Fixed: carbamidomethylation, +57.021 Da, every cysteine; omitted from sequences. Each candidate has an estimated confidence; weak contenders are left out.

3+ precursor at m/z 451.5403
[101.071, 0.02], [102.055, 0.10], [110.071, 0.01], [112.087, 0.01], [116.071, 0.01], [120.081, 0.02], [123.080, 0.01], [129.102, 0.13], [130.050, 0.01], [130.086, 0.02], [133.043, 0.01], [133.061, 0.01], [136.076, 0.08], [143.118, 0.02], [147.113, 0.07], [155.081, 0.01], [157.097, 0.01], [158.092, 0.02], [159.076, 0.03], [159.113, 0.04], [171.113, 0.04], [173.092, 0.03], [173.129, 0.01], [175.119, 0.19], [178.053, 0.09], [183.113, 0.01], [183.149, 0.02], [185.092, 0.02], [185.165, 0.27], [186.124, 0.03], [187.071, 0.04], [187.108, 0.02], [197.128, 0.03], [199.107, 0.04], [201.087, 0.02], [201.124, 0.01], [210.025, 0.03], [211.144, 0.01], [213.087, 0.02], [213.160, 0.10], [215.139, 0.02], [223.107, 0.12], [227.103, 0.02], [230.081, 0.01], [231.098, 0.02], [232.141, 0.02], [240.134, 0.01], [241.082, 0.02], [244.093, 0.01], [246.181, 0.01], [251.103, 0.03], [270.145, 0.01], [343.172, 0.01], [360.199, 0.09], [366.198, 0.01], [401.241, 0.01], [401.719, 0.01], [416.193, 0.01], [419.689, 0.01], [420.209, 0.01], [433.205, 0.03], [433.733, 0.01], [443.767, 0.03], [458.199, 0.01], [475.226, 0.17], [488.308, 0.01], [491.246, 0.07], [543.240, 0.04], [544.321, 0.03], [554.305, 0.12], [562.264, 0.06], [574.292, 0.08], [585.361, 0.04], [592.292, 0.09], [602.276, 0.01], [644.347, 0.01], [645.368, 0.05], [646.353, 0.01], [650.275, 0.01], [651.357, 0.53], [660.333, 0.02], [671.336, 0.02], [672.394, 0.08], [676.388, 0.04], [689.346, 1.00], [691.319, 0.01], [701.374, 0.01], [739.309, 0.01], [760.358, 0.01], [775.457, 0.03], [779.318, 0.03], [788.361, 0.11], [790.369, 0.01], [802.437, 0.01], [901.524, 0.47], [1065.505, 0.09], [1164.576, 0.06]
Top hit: GKDYEGEVDQGR
P(correct): 0.90
PTMs: none
Elemental formula: C55H85N17O23
Theoretical neutral mass: 1351.6004 Da
Explained intensity: 16%
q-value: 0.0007
Protein: U1 small nuclear ribonucleoprotein 70 kDa-like isoform X2 (LOC107759222, A0A1S3WY26)
Order not fixed by the main ion series: G1-K2, D3-E5
Matched peaks: 101.071 [immonium Q], 102.055 [immonium E], 112.087 [immonium R-NH3], 136.076 [immonium Y], 158.092 [y1-NH3], 175.119 [y1], 186.124 [b2], 232.141 [y2], 343.172 [y3-NH3], 360.199 [y3], 458.199 [y4-NH3], 475.226 [y4], 574.292 [y5], 650.275 [b6], 760.358 [y7], 779.318 [b7]

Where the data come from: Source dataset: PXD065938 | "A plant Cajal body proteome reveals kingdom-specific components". Species: Nicotiana benthamiana. Experimental condition: material: leaf nuclear fractions and isolated Cajal bodies; extract: fluorescence-activated sorted nuclei and particles, crosslink reversed; method: label-free, Orbitrap Exploris 480, top20 HCD; pooled peak list. Proteins were proteolysed with trypsin. Fragment m/z values are singly charged equivalents where a charge could be assigned, and as recorded otherwise.